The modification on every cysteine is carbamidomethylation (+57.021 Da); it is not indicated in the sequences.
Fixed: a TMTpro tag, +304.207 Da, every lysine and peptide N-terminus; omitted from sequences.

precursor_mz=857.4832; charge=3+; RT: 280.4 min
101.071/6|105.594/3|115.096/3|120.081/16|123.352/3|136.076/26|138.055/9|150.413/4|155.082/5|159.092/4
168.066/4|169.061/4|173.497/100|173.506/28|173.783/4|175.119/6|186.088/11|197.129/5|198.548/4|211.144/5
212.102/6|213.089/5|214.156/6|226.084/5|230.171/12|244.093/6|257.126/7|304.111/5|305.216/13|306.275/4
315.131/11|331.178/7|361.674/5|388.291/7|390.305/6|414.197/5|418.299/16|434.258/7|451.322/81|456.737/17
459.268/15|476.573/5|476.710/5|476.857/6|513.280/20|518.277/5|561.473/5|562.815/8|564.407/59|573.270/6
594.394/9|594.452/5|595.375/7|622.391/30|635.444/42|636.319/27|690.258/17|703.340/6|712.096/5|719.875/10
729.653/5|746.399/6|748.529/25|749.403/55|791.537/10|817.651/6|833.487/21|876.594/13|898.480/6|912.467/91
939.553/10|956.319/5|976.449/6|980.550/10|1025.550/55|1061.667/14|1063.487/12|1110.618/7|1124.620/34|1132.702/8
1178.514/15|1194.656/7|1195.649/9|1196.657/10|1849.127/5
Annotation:
* 451.322 = y1 +K
* 564.407 = y2 +L
* 635.444 = y3 +A
* 748.529 = y4 +L
* 876.594 = y5 +Q
* 1061.667 = y7 +GQ
* 1132.702 = y8 +A
* 434.258 = b1 +E
* 636.319 = b3 +SD
* 749.403 = b4 +I
* 912.467 = b5 +Y
* 1025.550 = b6 +I
* 1124.620 = b7 +V
* 1195.649 = b8 +A
* 186.088 = internal AN
* 226.084 = internal NE-H2O
* 244.093 = internal NE
* 257.126 = internal QQ
* 315.131 = internal ANE
* 414.197 = internal VANE
* 101.071 = Q immonium
* 136.076 = Y immonium
* 305.216 = cleaved tag
* 1196.657 = b8 M+1
First choice: ESDIYIVANEAGQQLALK (confidence 99%)
PTMs: only the fixed ones
Monoisotopic mass: 2569.4249 Da
Error: +1.1 ppm
Share of listed intensity explained: 51%
Backbone bonds with an ion: 14 of 17
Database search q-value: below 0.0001
Measured neutral mass: 2569.428 Da
Residues the ladder does not order: S2-D3, N9-E10, G12-Q13

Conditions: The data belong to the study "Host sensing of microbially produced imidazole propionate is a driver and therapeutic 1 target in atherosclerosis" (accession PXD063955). Derived from Mus musculus. For digestion, trypsin was used. Instrument = Orbitrap Fusion; fragmentation = HCD.